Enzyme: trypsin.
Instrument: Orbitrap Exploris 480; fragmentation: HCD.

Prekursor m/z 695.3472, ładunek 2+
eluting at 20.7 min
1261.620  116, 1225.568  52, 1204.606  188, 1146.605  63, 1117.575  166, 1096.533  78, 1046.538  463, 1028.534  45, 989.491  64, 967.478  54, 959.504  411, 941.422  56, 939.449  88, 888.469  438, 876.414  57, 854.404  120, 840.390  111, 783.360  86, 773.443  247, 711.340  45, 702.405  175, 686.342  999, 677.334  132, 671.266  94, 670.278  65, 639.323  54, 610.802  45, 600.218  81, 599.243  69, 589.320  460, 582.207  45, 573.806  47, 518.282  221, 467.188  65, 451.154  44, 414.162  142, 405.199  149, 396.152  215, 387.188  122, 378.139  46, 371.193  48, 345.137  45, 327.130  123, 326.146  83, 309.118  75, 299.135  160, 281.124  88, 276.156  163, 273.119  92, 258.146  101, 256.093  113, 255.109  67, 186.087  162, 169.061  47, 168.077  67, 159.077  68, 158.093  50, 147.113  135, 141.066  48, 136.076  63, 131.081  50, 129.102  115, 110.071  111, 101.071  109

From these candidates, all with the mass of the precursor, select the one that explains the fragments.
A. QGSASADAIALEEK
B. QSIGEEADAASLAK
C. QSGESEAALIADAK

Option A.

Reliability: confident
Fragment matches:
101.07 → a1+
129.10 → y1-H2O+
131.08 → int. SA-CO
141.07 → int. SA-H2O
147.11 → y1+
158.09 → a2+
159.08 → int. SA
168.08 → b2-H2O+
169.06 → b2-NH3+
186.09 → b2+
255.11 → b3-H2O+
256.09 → b3-NH3+
258.15 → y2-H2O+
273.12 → b3+
276.16 → y2+
326.15 → b4-H2O+
327.13 → b4-NH3+
371.19 → int. ADAI
387.19 → y3-H2O+
405.20 → y3+
414.16 → b5-NH3+
518.28 → y4+
589.32 → y5+
599.24 → b7-H2O+
670.28 → b8-H2O+
671.27 → b8-NH3+
686.34 → p-H2O++
702.41 → y6+
773.44 → y7+
783.36 → b9-H2O+
854.40 → b10-H2O+
888.47 → y8+
959.50 → y9+
967.48 → b11-H2O+
1028.53 → y10-H2O+
1046.54 → y10+
1096.53 → b12-H2O+
1117.58 → y11+
1204.61 → y12+
1225.57 → b13-H2O+
1261.62 → y13+